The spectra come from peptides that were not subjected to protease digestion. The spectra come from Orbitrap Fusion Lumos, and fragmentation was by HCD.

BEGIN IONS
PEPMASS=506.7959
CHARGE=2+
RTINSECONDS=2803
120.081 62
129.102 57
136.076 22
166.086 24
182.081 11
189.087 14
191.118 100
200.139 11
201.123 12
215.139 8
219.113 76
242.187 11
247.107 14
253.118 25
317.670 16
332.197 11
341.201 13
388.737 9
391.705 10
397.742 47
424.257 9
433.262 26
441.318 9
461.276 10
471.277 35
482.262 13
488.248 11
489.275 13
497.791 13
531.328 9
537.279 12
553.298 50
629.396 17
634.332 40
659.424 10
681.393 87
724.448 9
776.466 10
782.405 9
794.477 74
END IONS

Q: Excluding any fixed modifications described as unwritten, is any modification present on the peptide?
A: No, none.

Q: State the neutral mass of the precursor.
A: That works out to 1011.577 Da: (m/z − 1.00728) × 2.

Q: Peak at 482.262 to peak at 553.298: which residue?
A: It works out to 71.036, which fits alanine (A) (residue mass 71.037).

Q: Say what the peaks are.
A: {"y1": 166.086, "y2": 253.118, "y4": 482.262, "y5": 553.298, "y6": 681.393, "y6^2": 341.201, "y7": 794.477, "y7^2": 397.742, "y8^2": 471.277, "b2": 219.113, "b3": 332.197, "b5": 531.328, "b6": 659.424, "b8^2": 424.257, "y7-H2O": 776.466, "y7-H2O^2": 388.737, "a2": 191.118, "precursor-H2O^2": 497.791, "internal TS": 189.087, "internal KA": 200.139, "internal LK": 242.187, "internal LKAK": 441.318, "imm F": 120.081}

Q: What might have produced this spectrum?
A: AFLKAKTSF
Chance of being right: 99%

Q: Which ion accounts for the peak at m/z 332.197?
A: Ion: b3. m/z: 332.197. Corresponds to the first 3 residues (AFL), charge 1+.